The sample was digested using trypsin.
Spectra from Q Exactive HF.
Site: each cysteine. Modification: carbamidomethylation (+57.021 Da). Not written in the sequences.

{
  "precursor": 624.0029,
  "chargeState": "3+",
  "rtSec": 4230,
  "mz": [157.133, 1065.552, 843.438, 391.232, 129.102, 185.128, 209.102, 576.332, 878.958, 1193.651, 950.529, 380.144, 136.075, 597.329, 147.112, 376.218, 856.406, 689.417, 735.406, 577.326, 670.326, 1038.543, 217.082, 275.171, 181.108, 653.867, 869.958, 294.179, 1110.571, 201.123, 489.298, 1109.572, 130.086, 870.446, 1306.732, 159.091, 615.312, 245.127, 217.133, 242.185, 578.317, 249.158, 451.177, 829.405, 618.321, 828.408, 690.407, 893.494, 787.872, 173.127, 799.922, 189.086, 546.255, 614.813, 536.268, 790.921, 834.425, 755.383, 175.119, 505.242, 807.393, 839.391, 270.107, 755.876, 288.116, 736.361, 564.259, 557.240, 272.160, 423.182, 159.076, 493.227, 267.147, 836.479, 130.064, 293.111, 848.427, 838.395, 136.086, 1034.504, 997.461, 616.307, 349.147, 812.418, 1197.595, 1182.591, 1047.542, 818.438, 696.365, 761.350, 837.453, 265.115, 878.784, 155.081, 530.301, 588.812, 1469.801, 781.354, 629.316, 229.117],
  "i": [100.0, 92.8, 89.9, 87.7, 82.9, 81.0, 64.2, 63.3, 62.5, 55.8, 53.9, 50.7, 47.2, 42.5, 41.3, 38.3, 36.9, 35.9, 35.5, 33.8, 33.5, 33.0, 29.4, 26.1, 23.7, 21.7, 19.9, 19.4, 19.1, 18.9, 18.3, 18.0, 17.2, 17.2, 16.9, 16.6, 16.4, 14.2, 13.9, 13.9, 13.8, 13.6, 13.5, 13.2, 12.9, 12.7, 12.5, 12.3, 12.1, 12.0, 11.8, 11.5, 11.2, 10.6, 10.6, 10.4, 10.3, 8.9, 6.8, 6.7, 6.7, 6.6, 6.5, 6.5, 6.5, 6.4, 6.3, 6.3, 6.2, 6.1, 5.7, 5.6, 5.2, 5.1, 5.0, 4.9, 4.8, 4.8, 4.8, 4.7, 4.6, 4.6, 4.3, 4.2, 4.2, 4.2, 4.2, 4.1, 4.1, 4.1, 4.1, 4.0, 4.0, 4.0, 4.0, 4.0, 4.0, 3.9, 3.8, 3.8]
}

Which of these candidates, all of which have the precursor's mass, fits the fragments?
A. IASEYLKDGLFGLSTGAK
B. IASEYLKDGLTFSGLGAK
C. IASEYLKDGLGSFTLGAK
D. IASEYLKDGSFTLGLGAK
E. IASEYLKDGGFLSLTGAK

Option E: IASEYLKDGGFLSLTGAK. b and y ions with a match: 19 for A, 17 for B, 18 for C, 17 for D and 22 for E.

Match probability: 99%
Explained peaks: y1+ 147.112 | y3+ 275.171 | y4+ 376.218 | y5+ 489.298 | y6+ 576.332 | y7+ 689.417 | y8+ 836.479 | y10+ 950.529 | y11+ 1065.552 | y12+ 1193.651 | y12++ 597.329 | y13+ 1306.732 | y13++ 653.867 | y14+ 1469.801 | y14++ 735.406 | y15++ 799.922 | y16++ 843.438 | y17++ 878.958 | b2+ 185.128 | b3+ 272.160 | b5+ 564.259 | b10+ 1034.504 | y1-H2O+ 129.102 | y1-NH3+ 130.086 | y2-NH3+ 201.123 | y11-H2O+ 1047.542 | y12-NH3++ 588.812 | y15-H2O++ 790.921 | y16-H2O++ 834.425 | y17-H2O++ 869.958 | y17-NH3++ 870.446 | b5-H2O+ 546.255 | a2+ 157.133 | a5+ 536.268 | precursor-NH3+++ 618.321 | int(AS) 159.076 | int(SE-CO) 189.086 | int(SE) 217.082 | int(LK) 242.185 | int(EY-CO) 265.115 | int(ASE-H2O) 270.107 | int(ASE) 288.116 | int(EY) 293.111 | int(SEY) 380.144 | int(SEYL) 493.227 | Y immonium 136.075
Likely interfering peptide: HASNFLWPFK (2+, m/z 623.82): b2+ 209.102 | y2+ 294.179 | y3+ 391.232 | b5+ 557.240 | b6+ 670.326 | b7+ 856.406 | y8+ 1038.543 | y9+ 1109.572